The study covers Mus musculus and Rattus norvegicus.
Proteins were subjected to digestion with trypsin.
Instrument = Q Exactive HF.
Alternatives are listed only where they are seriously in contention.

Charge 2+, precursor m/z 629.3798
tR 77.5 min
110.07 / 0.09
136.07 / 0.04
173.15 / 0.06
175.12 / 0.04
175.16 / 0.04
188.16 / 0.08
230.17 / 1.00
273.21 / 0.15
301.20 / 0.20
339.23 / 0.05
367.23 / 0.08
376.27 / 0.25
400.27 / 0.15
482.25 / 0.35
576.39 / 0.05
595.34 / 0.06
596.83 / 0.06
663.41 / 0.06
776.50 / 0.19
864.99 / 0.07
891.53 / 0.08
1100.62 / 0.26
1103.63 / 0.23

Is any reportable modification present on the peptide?
Yes, this peptide has a TMT 6/10/11-plex tag on the N-terminus and a TMT 6/10/11-plex tag on K7.

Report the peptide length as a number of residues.
7 residues.

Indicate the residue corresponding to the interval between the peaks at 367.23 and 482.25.
The gap comes to 115.02. The residue that fits is aspartate (D), residue mass 115.03.

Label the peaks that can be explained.
imm. H (110.07); cleaved tag (230.17); a1 (339.23); b1 (367.23); y1 (376.27); b2 (482.25); y3 (576.39); b3 (595.34); y4 (663.41); y5 (776.50); y6 (891.53)

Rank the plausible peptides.
(+229.16)-HDISSIK(+229.16) 0.99

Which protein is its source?
Procollagen-lysine,2-oxoglutarate 5-dioxygenase 2 (Plod2, Q9R0B9, Mus musculus), residues 352 to 358; it is shared, with other genes numbering 1.